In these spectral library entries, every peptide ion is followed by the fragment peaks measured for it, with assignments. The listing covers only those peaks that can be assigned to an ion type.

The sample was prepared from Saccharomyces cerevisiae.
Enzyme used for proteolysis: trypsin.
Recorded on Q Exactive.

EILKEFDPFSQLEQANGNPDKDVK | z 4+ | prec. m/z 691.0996
215.138|1.00 [a2+] 857.435|0.86 [b7-H2O+] 246.181|0.71 [y2+] 875.439|0.66 [b7+] 701.385|0.53 [y6+] 243.133|0.42 [b2+] 1057.522|0.41 [y10+] 986.486|0.38 [y9+]
821.902|0.37 [y15++] 520.237|0.29 [int(KEFD)] 489.299|0.15 [y4+] 593.295|0.14 [y11++] 714.347|0.13 [y13++] 657.811|0.12 [y12++] 371.191|0.11 [int(QLE)] 1101.553|0.11 [b9-H2O+]
361.209|0.10 [y3+] 338.206|0.09 [b3-H2O+]
Reliability: very high